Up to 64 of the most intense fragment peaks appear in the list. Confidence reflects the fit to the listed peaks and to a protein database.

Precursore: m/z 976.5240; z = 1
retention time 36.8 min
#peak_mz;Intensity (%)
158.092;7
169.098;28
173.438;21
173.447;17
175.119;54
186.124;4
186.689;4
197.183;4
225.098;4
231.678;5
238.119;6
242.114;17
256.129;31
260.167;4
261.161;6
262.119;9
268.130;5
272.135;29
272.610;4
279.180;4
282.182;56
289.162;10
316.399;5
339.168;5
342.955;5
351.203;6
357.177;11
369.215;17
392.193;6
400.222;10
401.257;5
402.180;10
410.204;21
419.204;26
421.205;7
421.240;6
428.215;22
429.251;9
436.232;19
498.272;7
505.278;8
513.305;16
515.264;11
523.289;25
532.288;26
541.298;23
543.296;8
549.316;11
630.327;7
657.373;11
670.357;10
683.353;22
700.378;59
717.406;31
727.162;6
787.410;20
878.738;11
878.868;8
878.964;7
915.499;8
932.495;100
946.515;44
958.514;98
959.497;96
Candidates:
1) ATSPALFNR (very high)
PTMs: none | Theoretical neutral mass: 975.5138 Da | Explained intensity: 62% | Backbone bonds with an ion: 6 of 8 | Residues whose order the peaks leave open: A1-S3
Identified fragments: int. PA = 169.098, y1 = 175.119, int. SPA-H2O = 238.119, int. SPA = 256.129, int. LF = 261.161, int. FN = 262.119, int. PAL = 282.182, y2 = 289.162, b4-H2O = 339.168, b4 = 357.177, int. SPAL = 369.215, a5 = 400.222, b5-H2O = 410.204, b5 = 428.215, int. PALF = 429.251, y3 = 436.232, a6 = 513.305, b6-H2O = 523.289, y4-NH3 = 532.288, b6 = 541.298, int. PALFN = 543.296, y4 = 549.316, b7-H2O = 670.357, y6-NH3 = 700.378, y6 = 717.406, y7-NH3 = 787.410, parent-H2O = 958.514, parent-NH3 = 959.497

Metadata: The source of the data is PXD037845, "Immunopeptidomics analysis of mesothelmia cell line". Species of origin: Homo sapiens. Enzyme field: none; sample not digested. Run on Orbitrap Fusion.